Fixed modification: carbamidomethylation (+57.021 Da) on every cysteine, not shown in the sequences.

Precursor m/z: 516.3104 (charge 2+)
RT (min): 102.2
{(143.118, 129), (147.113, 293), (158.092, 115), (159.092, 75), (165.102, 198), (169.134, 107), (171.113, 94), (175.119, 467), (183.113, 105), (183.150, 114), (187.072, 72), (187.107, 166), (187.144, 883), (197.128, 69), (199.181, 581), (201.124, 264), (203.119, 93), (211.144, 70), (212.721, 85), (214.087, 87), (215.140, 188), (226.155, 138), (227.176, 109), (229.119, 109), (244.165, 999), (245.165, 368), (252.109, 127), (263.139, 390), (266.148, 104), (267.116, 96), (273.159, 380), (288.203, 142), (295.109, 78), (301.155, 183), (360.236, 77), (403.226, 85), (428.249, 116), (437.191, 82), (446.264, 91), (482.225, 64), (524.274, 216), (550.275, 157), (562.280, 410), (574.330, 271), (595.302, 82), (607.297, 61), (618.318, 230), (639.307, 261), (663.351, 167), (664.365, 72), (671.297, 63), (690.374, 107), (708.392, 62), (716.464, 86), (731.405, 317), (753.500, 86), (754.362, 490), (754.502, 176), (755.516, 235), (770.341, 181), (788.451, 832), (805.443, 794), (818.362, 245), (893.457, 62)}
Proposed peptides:
  IIPLLTDPK, carrying a sodium ion in place of a proton (+21.982 Da) at an undetermined site (confidence 90%)
Source protein: Epoxide hydrolase 1 (Ephx1, P07687)
Neutral mass: 1030.606 Da
Assigned peaks: 147.113 y1 | 199.181 a2 | 226.155 y2-H2O | 227.176 b2 | 244.165 y2 | 403.226 y7^2 | 482.225 y4 | 562.280 internal-PLLTD[Cation:Na] | 595.302 y5 | 690.374 y6-H2O | 708.392 y6 | 788.451 b7 | 805.443 y7

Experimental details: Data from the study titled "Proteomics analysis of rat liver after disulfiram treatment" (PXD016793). Biological source: Rattus norvegicus. Conditions of this sample: strain: Sprague-Dawley; material: liver; treatment: disulfiram; dose: 100 mg/kg body weight; medium: standard diet; time: 12 weeks. Proteolytic enzyme: trypsin. The spectra come from Q Exactive, and fragmentation was by HCD.